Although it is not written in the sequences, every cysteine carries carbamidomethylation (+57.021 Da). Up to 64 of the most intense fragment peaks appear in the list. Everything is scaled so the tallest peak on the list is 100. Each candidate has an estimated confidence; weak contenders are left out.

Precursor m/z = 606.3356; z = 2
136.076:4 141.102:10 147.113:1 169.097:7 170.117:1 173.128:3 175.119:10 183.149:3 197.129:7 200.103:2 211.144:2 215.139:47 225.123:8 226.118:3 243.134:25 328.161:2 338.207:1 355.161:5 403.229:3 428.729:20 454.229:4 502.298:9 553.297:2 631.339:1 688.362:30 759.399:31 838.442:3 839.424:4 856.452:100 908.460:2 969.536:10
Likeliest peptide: EILPAGEVVER
How sure: 99%
Other possibilities: n/a
Molecular formula: C53H90N14O18; Mass error: +0.7 ppm; Explained intensity: 94%; From protein: 2-nitropropane dioxygenase (KK1_022978, A0A151T0R0); Taxon: Cajanus cajan; Stretches of unproven order: E1-I2, V9-E10
Explained peaks:
175.119  y1 +R
403.229  y3 +VE
502.298  y4 +V
631.339  y5 +E
688.362  y6 +G
759.399  y7 +A
856.452  y8 +P
428.729  y8^2+
969.536  y9 +L
243.134  b2 +EI
838.442  y8-H2O
839.424  y8-NH3
225.123  b2-H2O
338.207  b3-H2O
215.139  a2
141.102  internal PA-CO
169.097  internal PA
183.149  internal LP-CO
211.144  internal LP
226.118  internal PAG
355.161  internal PAGE
454.229  internal PAGEV
553.297  internal PAGEVV

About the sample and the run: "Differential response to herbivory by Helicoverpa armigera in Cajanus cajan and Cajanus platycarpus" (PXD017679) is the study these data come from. Sample source (organism): Cajanus cajan. Sample conditions: material: leaf. Proteolysis was carried out with trypsin. These spectra were measured on Q Exactive HF.